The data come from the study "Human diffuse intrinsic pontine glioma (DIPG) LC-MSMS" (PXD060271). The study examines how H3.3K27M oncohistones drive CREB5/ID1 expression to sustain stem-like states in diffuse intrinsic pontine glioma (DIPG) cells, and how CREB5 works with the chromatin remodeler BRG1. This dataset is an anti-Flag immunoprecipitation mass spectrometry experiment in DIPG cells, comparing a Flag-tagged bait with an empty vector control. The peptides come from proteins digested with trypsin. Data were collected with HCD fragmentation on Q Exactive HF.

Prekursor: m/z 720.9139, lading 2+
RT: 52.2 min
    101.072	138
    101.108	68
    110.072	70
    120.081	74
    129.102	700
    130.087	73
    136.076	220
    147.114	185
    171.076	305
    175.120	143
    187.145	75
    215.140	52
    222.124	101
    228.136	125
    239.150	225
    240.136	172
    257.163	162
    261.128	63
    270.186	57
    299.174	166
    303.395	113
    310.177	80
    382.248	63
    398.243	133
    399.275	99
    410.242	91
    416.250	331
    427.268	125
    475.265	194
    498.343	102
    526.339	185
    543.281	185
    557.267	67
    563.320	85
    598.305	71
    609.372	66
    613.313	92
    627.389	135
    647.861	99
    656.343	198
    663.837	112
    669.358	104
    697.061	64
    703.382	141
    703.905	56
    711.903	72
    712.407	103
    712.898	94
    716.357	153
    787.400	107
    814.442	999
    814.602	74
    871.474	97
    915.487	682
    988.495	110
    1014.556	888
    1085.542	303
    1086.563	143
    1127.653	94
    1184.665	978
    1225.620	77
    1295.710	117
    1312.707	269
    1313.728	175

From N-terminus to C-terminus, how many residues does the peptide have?
Residues: 13.

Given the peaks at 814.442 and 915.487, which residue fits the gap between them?
Subtraction gives 101.045, which matches the residue mass of threonine (T) (101.048).

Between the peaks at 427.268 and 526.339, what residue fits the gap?
Measured gap 99.071 versus residue mass 99.068: a match to valine (V).

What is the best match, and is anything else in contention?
{"KQGIVTPIEAQTR": "99%"}

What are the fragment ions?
{"814.442": "y7", "1184.665": "y11", "1014.556": "y9", "915.487": "y8", "1312.707": "y12", "239.150": "b2-H2O", "475.265": "y4", "526.339": "b5", "240.136": "b2-NH3", "299.174": "int. QGI", "257.163": "b2", "175.120": "y1", "101.072": "immonium Q", "627.389": "b6", "398.243": "int. QGIV", "427.268": "b4", "1295.710": "y12-NH3", "712.407": "p-NH3++", "498.343": "a5", "647.861": "y12-H2O++", "399.275": "a4", "1127.653": "y10", "410.242": "b4-NH3", "711.903": "p-H2O++", "101.108": "a1", "609.372": "b6-H2O"}

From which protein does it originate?
RNA-binding protein 10 (RBM10, P98175), residues 881 to 893.

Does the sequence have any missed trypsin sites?
Yes; the enzyme missed 1, after K1.